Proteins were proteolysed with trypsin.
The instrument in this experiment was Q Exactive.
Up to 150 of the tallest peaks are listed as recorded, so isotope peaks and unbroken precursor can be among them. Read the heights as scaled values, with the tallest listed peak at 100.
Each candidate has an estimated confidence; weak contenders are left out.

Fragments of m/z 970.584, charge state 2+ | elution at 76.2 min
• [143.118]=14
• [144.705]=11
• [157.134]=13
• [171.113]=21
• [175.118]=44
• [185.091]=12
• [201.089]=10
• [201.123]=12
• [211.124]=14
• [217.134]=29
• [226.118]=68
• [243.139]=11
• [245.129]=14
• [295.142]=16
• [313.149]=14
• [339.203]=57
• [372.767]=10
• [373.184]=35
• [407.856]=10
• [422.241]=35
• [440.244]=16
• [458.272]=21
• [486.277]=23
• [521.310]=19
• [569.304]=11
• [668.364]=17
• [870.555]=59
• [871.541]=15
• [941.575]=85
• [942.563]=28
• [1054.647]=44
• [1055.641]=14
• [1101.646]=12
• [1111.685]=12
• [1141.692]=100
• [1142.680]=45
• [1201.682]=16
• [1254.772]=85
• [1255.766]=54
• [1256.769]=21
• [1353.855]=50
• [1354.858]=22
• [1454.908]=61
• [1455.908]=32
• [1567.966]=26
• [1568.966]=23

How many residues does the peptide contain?
18 residues.

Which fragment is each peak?
175.118: y1, 870.555: y8, 941.575: y9, 1054.647: y10, 1141.692: y11, 1254.772: y12, 1353.855: y13, 1454.908: y14, 1567.966: y15, 245.129: b2, 373.184: b3, 486.277: b4, 458.272: y4-H2O, 569.304: b5-H2O, 668.364: b6-H2O, 217.134: a2, 201.123: internal TV, 226.118: internal PQ, 339.203: internal PQL, 1255.766: y12 13C, 1256.769: y12 13C2, 1354.858: y13 13C, 1455.908: y14 13C, 1568.966: y15 13C

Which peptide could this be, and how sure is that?
FPQLTVLSIAPLLASTIR, confident, 99%